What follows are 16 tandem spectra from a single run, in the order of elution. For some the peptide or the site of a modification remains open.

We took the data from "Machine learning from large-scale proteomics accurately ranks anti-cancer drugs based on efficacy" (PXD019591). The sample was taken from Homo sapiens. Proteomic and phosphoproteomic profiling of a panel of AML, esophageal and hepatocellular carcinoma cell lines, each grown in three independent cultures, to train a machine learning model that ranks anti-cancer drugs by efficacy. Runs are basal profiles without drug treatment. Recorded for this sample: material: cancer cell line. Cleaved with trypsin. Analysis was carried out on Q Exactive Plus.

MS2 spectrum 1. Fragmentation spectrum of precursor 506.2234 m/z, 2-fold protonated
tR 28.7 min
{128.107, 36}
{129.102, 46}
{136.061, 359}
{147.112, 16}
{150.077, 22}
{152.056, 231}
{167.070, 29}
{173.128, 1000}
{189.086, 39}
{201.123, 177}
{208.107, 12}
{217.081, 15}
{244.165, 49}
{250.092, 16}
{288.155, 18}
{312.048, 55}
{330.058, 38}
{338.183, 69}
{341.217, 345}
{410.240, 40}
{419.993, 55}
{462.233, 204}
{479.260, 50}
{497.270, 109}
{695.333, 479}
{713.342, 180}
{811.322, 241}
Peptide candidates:
  SLSESS(ph)PPK [strong]
  SLSES(ph)SPPK [very weak]
Interpreted peaks under the best match:
y1	147.112
y2	244.165
y3	341.217
y7	811.322
b2	201.123
b3	288.155
y1-H2O	129.102
y4-H3PO4	410.240
y5-H3PO4	497.270
y7-H3PO4	713.342
a2	173.128
internal-SE-CO	189.086
internal-SE	217.081

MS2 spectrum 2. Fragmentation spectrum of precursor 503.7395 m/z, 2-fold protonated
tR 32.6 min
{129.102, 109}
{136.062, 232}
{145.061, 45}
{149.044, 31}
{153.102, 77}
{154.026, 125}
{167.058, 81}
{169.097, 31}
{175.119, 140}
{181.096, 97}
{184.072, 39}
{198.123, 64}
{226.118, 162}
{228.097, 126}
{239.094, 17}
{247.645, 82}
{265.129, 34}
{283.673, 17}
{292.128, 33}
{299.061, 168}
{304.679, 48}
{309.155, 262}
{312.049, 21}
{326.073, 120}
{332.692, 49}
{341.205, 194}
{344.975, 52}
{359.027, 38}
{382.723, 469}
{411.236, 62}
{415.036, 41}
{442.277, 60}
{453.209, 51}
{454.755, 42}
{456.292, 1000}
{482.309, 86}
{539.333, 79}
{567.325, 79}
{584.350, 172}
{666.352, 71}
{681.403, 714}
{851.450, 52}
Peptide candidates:
  SGT(ph)PQPALR [very strong]
Interpreted peaks:
y1	175.119
y4	456.292
y5	584.350
y6	681.403
y6²⁺	341.205
b2	145.061
b3	326.073
y5-NH3	567.325
y6-NH3²⁺	332.692
y7-H3PO4²⁺	382.723
y8-H3PO4²⁺	411.236
b3-H3PO4	228.097
b5-H3PO4	453.209
parent-H3PO4²⁺	454.755
internal-PA	169.097
internal-PQ-CO	198.123
internal-PQ	226.118

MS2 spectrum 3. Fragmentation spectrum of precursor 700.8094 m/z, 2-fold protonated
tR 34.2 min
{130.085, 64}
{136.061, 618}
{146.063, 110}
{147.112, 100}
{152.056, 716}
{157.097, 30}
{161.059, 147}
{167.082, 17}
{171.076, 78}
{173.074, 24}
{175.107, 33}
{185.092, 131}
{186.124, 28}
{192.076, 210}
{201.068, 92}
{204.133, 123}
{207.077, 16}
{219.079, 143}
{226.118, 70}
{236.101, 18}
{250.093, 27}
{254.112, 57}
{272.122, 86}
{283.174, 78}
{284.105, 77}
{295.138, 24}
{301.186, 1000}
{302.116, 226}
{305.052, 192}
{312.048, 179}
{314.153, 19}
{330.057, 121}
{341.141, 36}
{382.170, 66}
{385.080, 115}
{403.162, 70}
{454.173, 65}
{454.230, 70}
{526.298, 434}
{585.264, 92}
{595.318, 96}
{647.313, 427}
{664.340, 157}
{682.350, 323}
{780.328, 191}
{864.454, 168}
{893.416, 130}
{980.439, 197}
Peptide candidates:
  MSTTSISS(ph)PQPGK [strong]
  MSTTSIS(ph)SPQPGK [very weak]
Interpreted peaks under the best match:
y1	147.112
y2	204.133
y3	301.186
y5	526.298
y7	780.328
y8	893.416
y9	980.439
b2	219.079
y1-NH3	130.085
y2-H2O	186.124
y3-H2O	283.174
y6-H3PO4	595.318
y7-H3PO4	682.350
b2-H2O	201.068
b3-H2O	302.116
b4-H2O	403.162
internal-PQ	226.118

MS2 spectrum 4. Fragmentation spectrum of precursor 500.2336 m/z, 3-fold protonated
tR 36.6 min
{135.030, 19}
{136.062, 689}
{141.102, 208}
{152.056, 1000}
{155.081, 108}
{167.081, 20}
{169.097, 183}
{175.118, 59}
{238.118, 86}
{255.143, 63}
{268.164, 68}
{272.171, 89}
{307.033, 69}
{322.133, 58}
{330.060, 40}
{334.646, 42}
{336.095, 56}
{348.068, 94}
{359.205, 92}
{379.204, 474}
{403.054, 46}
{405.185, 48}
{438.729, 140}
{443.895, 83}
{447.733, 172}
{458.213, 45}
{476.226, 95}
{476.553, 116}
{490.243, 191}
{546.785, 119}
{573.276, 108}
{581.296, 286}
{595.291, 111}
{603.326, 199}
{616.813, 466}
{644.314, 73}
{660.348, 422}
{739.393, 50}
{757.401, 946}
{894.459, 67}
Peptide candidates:
  APAS(ph)PTHPGLMSPR [very strong]
Interpreted peaks:
y1	175.118
y2	272.171
y3	359.205
y4	490.243
y5	603.326
y6	660.348
y7	757.401
y7²⁺	379.204
y8	894.459
y8²⁺	447.733
y10²⁺	546.785
y13³⁺	476.553
b2	169.097
y2-NH3	255.143
y7-H2O	739.393
y8-H2O²⁺	438.729
y11-H3PO4²⁺	581.296
y12-H3PO4²⁺	616.813
b7-H3PO4	644.314
a2	141.102
internal-PG	155.081
internal-PGL	268.164
internal-PAS(ph)	336.095

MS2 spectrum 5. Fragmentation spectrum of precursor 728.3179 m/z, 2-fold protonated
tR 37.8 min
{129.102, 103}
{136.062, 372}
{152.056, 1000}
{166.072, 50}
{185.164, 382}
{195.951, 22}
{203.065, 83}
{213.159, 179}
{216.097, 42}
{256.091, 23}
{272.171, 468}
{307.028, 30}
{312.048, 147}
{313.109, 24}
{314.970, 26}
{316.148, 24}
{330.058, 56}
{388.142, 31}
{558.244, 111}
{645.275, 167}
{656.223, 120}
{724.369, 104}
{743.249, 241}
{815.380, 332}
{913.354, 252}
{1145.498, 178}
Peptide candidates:
  LVDSQGLSGC(cam)S(ph)PR [strong]
Interpreted peaks:
y2	272.171
y5	656.223
y6	743.249
y8	913.354
b2	213.159
y5-H3PO4	558.244
y6-H3PO4	645.275
y8-H3PO4	815.380
y11-H3PO4	1145.498
a2	185.164
internal-DS	203.065
internal-SQ	216.097
internal-DSQG	388.142

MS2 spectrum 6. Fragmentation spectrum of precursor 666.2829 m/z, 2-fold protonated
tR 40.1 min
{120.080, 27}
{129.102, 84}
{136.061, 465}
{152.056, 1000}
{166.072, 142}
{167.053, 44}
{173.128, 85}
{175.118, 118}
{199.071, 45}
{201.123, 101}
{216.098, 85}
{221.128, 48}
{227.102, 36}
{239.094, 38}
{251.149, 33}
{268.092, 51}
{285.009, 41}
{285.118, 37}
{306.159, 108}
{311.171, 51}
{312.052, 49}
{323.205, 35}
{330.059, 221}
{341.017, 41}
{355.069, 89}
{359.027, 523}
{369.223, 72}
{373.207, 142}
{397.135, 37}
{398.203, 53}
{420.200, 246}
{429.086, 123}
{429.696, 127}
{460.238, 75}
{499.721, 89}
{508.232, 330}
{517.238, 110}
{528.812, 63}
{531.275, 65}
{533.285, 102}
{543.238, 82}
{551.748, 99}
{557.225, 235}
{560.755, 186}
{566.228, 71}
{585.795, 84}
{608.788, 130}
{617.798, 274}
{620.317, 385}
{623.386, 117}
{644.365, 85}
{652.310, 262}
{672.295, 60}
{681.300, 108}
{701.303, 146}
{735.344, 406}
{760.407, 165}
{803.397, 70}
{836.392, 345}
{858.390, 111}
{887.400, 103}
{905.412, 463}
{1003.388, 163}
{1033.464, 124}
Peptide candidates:
  LSQS(ph)TDSLNMR [strong]
Interpreted peaks:
y1	175.118
y2	306.159
y3	420.200
y4	533.285
y5	620.317
y6	735.344
y7	836.392
y8	1003.388
y9²⁺	566.228
b2	201.123
y8-H3PO4	905.412
y9-H3PO4	1033.464
y9-H3PO4²⁺	517.238
y9-H2O²⁺	557.225
y10-H3PO4²⁺	560.755
b3-H2O	311.171
b4-H3PO4	398.203
b7-H3PO4	701.303
a2	173.128

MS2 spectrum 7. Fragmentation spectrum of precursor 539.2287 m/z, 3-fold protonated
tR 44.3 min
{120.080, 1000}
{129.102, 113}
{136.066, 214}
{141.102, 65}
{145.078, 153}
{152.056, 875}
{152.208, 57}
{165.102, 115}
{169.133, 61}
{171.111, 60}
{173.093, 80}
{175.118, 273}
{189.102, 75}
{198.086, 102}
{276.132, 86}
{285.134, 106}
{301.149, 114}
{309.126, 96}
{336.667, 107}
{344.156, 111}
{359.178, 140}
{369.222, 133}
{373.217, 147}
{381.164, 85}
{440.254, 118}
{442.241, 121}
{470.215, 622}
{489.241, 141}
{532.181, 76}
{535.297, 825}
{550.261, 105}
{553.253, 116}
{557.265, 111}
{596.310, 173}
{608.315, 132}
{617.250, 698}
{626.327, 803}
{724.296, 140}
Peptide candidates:
  HFNAM(ox)FQPSS(ph)PTR [strong]
Interpreted peaks:
y1	175.118
y3	373.217
y6	724.296
b2	285.134
b4	470.215
b5	617.250
b5²⁺	309.126
y4-H3PO4	442.241
y6-H3PO4	626.327
b3-H2O	381.164
b5-CH4SO	553.253
internal-FQ	276.132
Imm-F	120.080

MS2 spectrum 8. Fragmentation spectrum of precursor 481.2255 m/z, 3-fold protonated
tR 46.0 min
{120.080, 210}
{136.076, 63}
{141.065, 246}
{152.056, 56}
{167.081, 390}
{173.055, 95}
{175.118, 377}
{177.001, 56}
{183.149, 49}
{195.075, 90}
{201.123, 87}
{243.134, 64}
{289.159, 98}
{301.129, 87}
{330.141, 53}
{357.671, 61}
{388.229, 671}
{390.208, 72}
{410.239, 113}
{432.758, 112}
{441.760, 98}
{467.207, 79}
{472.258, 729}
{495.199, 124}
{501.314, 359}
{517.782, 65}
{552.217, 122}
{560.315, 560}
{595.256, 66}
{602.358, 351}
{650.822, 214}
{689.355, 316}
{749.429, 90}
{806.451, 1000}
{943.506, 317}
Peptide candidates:
  AS(ph)PYHGFTIVNR [very strong]
Interpreted peaks:
y1	175.118
y2	289.159
y3	388.229
y4	501.314
y5	602.358
y6	749.429
y7	806.451
y8	943.506
y8²⁺	472.258
b2-H3PO4	141.065
b6-H3PO4	595.256
internal-YH	301.129
Imm-F	120.080
Imm-Y	136.076

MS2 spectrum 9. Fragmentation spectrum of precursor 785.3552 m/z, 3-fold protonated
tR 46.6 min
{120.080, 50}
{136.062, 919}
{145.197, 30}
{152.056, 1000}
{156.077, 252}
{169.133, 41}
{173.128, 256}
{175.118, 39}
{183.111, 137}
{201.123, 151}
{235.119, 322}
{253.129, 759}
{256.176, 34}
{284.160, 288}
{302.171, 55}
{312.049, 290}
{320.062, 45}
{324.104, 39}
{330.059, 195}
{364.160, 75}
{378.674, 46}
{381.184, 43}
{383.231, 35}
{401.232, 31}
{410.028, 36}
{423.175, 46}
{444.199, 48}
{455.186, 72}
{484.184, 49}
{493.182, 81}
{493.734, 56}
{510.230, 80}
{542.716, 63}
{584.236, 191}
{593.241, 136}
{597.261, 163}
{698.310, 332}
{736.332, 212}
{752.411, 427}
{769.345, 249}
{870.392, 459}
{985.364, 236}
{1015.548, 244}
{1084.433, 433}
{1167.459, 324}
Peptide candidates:
  VRS(ph)PSSC(cam)MVTVTVTATSEQPH [strong]
  VRSPSS(ph)C(cam)MVTVTVTATSEQPH [very weak]
  VRSPS(ph)SC(cam)MVTVTVTATSEQPH [very weak]
Interpreted peaks under the best match:
y1	156.077
y2	253.129
y3	381.184
y4	510.230
y5	597.261
y6	698.310
y7	769.345
y8	870.392
b2	256.176
b3	423.175
b8	985.364
b8²⁺	493.182
b9	1084.433
b9²⁺	542.716
b10²⁺	593.241
y2-H2O	235.119
y3-NH3	364.160
b2-NH3²⁺	120.080
b7-H3PO4²⁺	378.674
b8-H3PO4²⁺	444.199
b8-H2O²⁺	484.184
b9-H3PO4²⁺	493.734
b10-H2O	1167.459
b10-H2O²⁺	584.236
internal-VT-CO	173.128
internal-VT-H2O	183.111
internal-VT	201.123
internal-TVT-H2O	284.160
internal-TVT	302.171
internal-RS(ph)	324.104

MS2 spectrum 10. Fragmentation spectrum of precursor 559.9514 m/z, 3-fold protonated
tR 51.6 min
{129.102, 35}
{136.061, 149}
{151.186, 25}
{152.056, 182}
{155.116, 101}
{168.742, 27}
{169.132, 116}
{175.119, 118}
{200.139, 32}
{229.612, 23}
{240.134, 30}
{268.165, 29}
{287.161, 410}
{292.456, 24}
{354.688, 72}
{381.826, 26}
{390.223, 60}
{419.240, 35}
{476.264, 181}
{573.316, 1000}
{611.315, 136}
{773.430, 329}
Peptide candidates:
  AS(ph)VNKEPVSLPGIMR [very strong]
Interpreted peaks:
y1	175.119
y3	419.240
y4	476.264
y5	573.316
y5²⁺	287.161
y7	773.430
b3-H3PO4	240.134
b6-H3PO4	611.315
b7-H3PO4²⁺	354.688
internal-LPG	268.165

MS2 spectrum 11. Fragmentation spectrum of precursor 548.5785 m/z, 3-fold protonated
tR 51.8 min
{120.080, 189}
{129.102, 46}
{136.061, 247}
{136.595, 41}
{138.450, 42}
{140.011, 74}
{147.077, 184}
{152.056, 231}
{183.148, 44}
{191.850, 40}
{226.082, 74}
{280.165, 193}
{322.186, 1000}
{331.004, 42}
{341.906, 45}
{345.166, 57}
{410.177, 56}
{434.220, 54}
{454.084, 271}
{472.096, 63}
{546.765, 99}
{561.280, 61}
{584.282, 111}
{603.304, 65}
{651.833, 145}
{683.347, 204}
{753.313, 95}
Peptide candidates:
  SSS(ph)PLGSHQVFDFR [weak]
  S(ph)SSPLGSHQVFDFR [very weak]
  SS(ph)SPLGSHQVFDFR [very weak]
Interpreted peaks under the best match:
y2	322.186
y4	584.282
y5	683.347
y9²⁺	546.765
y10²⁺	603.304
y11²⁺	651.833
a2	147.077
internal-GSHQ	410.177
Imm-F	120.080

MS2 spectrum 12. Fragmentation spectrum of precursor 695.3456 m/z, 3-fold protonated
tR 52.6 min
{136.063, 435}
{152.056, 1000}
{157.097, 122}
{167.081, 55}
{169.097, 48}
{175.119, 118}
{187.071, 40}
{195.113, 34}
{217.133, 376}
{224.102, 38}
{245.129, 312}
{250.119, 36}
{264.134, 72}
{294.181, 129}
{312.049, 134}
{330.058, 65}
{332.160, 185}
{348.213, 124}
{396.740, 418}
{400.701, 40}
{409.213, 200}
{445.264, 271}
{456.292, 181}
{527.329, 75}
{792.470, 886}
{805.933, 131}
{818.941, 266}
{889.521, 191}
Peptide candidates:
  PFSPPVTSNTS(ph)PPPAAPLAR [weak]
  PFSPPVTS(ph)NTSPPPAAPLAR [very weak]
  PFSPPVTSNT(ph)SPPPAAPLAR [very weak]
  PFSPPVT(ph)SNTSPPPAAPLAR [very weak]
Interpreted peaks under the best match:
y1	175.119
y4	456.292
y5	527.329
y7²⁺	348.213
y8	792.470
y8²⁺	396.740
y9	889.521
y9²⁺	445.264
b2	245.129
b3	332.160
a2	217.133
internal-PA	169.097
internal-PP	195.113
internal-PPV	294.181

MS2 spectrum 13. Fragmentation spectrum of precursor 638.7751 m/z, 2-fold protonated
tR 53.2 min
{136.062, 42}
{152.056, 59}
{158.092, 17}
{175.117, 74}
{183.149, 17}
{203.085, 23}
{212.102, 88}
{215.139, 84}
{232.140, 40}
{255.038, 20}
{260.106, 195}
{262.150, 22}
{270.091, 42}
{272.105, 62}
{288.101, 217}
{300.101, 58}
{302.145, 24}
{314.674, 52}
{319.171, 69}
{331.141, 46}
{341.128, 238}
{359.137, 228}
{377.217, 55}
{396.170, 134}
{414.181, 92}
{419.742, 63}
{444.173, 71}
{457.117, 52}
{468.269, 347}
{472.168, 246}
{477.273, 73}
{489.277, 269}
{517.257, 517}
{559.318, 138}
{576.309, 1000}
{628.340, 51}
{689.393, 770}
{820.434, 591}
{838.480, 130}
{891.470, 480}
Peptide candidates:
  SS(ph)MAMISGLSGR [moderate]
  S(ph)SMAMISGLSGR [very weak]
Interpreted peaks under the best match:
y1	175.117
y2	232.140
y3	319.171
y5	489.277
y6	576.309
y7	689.393
y8	820.434
y9	891.470
b2	255.038
b4	457.117
y1-NH3	158.092
y3-NH3	302.145
b3-H3PO4	288.101
b4-H3PO4	359.137
internal-MA	203.085

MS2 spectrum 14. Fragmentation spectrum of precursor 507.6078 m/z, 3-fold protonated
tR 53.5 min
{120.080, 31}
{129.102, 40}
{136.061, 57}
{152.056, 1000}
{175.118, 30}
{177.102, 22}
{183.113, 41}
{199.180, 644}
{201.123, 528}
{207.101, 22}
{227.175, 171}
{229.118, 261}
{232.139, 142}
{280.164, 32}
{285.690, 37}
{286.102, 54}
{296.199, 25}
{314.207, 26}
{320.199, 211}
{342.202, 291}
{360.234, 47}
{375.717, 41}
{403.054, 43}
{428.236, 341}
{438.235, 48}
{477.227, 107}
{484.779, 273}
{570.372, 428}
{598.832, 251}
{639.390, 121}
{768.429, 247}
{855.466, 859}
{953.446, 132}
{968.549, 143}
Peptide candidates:
  ILDLISES(ph)PIKGR [very strong]
Interpreted peaks:
y1	175.118
y2	232.139
y3	360.234
y5	570.372
y5²⁺	285.690
y8	953.446
y8²⁺	477.227
b2	227.175
b3	342.202
y6-H3PO4	639.390
y6-H3PO4²⁺	320.199
y7-H3PO4	768.429
y8-H3PO4	855.466
y8-H3PO4²⁺	428.236
y9-H3PO4	968.549
y9-H3PO4²⁺	484.779
y11-H3PO4²⁺	598.832
a2	199.180
a3	314.207
internal-IS-H2O	183.113
internal-IS	201.123
internal-LD	229.118

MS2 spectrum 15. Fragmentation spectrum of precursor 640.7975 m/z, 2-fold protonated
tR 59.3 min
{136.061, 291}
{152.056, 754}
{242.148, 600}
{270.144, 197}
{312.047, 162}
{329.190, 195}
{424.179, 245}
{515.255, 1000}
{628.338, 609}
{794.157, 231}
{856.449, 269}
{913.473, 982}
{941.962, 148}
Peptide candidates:
  SS(ph)LGDLLGEGPR [weak]
  S(ph)SLGDLLGEGPR [weak]
Interpreted peaks under the best match:
y3	329.190
y5	515.255
y6	628.338
y8	856.449
y9	913.473
b3-H3PO4	270.144

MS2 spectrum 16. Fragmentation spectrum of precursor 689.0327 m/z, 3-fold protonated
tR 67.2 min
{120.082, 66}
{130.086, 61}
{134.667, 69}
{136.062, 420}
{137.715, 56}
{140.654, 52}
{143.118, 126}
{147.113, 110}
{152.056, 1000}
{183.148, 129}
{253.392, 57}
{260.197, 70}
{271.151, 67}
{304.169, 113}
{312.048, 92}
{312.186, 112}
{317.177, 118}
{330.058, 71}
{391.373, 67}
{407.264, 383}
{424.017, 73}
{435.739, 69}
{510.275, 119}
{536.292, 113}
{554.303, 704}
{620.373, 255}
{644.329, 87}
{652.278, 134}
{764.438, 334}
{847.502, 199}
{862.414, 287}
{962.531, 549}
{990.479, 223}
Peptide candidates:
  NRLST(ph)PIAGLDNINVFLK [weak]
  NRLS(ph)TPIAGLDNINVFLK [weak]
Interpreted peaks under the best match:
y1	147.113
y2	260.197
y3	407.264
y5	620.373
y7	847.502
y8	962.531
b2	271.151
b5	652.278
b7	862.414
b9	990.479
y1-NH3	130.086
b5-H3PO4	554.303
b7-H3PO4	764.438
Imm-F	120.082